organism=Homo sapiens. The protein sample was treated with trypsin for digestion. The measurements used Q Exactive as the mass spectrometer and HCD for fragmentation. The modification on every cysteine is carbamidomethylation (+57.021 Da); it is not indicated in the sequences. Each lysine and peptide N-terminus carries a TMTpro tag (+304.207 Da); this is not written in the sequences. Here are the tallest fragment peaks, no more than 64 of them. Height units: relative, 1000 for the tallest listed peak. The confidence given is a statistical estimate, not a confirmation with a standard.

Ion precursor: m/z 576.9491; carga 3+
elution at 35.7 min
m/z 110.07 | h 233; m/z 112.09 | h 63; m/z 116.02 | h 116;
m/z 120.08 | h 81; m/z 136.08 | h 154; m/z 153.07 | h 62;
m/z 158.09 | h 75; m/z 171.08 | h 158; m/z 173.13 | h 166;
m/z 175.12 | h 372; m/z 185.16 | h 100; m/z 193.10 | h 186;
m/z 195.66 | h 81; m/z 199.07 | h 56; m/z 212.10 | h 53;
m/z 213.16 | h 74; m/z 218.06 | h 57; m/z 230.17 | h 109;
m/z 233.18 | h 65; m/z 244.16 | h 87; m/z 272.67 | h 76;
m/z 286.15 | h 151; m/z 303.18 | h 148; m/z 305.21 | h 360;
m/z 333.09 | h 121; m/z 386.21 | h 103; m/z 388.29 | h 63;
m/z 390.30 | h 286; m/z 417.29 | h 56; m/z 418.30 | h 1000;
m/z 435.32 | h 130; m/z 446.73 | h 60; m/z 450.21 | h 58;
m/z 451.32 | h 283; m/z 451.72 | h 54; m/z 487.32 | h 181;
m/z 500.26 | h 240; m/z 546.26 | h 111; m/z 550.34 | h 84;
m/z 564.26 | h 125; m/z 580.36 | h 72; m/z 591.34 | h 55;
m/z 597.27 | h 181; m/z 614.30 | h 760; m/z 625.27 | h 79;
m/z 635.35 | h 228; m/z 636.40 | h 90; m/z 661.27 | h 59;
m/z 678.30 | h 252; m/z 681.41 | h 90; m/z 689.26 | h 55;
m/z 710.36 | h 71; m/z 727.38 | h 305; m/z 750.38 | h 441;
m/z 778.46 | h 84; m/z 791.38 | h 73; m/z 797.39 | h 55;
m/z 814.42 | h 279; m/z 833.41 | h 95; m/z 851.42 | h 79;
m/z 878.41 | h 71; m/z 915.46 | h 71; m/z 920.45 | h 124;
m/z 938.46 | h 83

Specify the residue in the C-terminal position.
The residue is arginine (R).

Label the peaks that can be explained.
175.12 (y1+ +R), 303.18 (y2+ +Q), 450.21 (y3+ +M[+15.9949]), 564.26 (y4+ +N), 678.30 (y5+ +N), 791.38 (y6+ +L), 878.41 (y7+ +S), 418.30 (b1+ +L), 635.35 (b3+ +CG), 750.38 (b4+ +D), 851.42 (b5+ +T), 938.46 (b6+ +S), 158.09 (y1-NH3+), 286.15 (y2-NH3+), 386.21 (y3-CH4SO+), 500.26 (y4-CH4SO+), 614.30 (y5-CH4SO+), 661.27 (y5-NH3+), 727.38 (y6-CH4SO+), 814.42 (y7-CH4SO+), 915.46 (y8-CH4SO+), 833.41 (b5-H2O+), 920.45 (b6-H2O+), 390.30 (a1+), 550.34 (a2+), 333.09 (int(CGD)), 112.09 (Imm-R-NH3), 305.21 (cleaved tag)

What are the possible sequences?
LCGDTSLNNM[+15.9949]QR [0.99]